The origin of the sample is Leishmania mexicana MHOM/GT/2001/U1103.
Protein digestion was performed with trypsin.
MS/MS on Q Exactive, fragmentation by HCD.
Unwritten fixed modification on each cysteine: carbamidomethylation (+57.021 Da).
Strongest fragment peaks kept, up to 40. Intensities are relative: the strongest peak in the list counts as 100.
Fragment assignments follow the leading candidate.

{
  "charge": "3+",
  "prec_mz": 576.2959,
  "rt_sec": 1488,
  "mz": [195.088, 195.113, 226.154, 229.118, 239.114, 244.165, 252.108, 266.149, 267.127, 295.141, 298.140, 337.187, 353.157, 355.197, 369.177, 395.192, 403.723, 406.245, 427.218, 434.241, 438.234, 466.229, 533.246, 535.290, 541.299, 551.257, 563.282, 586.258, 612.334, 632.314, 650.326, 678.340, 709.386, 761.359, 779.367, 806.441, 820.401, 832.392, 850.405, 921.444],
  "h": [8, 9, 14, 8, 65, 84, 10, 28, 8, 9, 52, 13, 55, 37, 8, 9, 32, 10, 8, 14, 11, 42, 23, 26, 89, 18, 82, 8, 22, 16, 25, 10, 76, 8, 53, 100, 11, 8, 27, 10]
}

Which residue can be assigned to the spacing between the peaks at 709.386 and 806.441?
Observed 97.055, residue mass 97.053, matched to proline (P).

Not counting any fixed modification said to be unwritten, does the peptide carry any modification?
None.

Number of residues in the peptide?
17 amino acid residues.

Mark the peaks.
| m/z | ion |
|---|---|
| 195.113 | internal PP |
| 226.154 | y2-H2O+ |
| 229.118 | internal VE |
| 239.114 | b2+ |
| 244.165 | y2+ |
| 252.108 | internal HN |
| 266.149 | internal APP |
| 267.127 | b5-H2O++ |
| 298.140 | internal PAE |
| 337.187 | internal AAPP |
| 353.157 | b3+ |
| 355.197 | y7++ |
| 369.177 | internal EAAP |
| 395.192 | internal PAEP |
| 403.723 | y8++ |
| 427.218 | y4-NH3+ |
| 434.241 | internal PPAPA |
| 466.229 | internal PAPAE |
| 533.246 | b5-H2O+ |
| 541.299 | y5+ |
| 551.257 | b5+ |
| 563.282 | internal PPAPAE |
| 612.334 | y6+ |
| 632.314 | b6-H2O+ |
| 650.326 | b6+ |
| 709.386 | y7+ |
| 761.359 | b7-H2O+ |
| 779.367 | b7+ |
| 806.441 | y8+ |
| 832.392 | b8-H2O+ |
| 850.405 | b8+ |
| 921.444 | b9+ |

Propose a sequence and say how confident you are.
THNPTVEAAPPAPAEPK (0.99)